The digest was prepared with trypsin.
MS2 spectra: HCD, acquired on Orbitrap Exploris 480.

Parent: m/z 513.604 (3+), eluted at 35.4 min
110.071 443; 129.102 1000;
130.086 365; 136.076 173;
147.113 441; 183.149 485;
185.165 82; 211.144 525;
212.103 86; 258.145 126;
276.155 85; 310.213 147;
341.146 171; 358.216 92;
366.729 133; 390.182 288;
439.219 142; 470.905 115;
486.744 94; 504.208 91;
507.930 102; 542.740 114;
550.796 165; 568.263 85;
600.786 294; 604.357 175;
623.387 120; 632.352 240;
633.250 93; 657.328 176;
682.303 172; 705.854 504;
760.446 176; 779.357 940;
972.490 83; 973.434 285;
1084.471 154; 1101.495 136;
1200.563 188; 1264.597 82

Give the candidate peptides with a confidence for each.
KPLVQGHPNEYEK 99%

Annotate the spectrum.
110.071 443 Imm-H; 129.102 1000 y1-H2O;
130.086 365 y1-NH3; 136.076 173 Imm-Y;
147.113 441 y1; 183.149 485 unknown;
185.165 82 unknown; 211.144 525 b4-NH3^2;
212.103 86 int PN; 258.145 126 y2-H2O;
276.155 85 y2; 310.213 147 int PLV;
341.146 171 int PNE; 358.216 92 unknown;
366.729 133 unknown; 390.182 288 y6^2;
439.219 142 y3; 470.905 115 y12^3;
486.744 94 unknown; 504.208 91 int PNEY;
507.930 102 precursor-NH3^3; 542.740 114 y9-NH3^2;
550.796 165 b10^2; 568.263 85 y4;
600.786 294 y10^2; 604.357 175 unknown;
623.387 120 b6; 632.352 240 int PLVQGH;
633.250 93 int PNEYE; 657.328 176 y11^2;
682.303 172 y5; 705.854 504 y12^2;
760.446 176 b7; 779.357 940 y6;
972.490 83 unknown; 973.434 285 y8;
1084.471 154 y9-NH3; 1101.495 136 y9;
1200.563 188 y10; 1264.597 82 unknown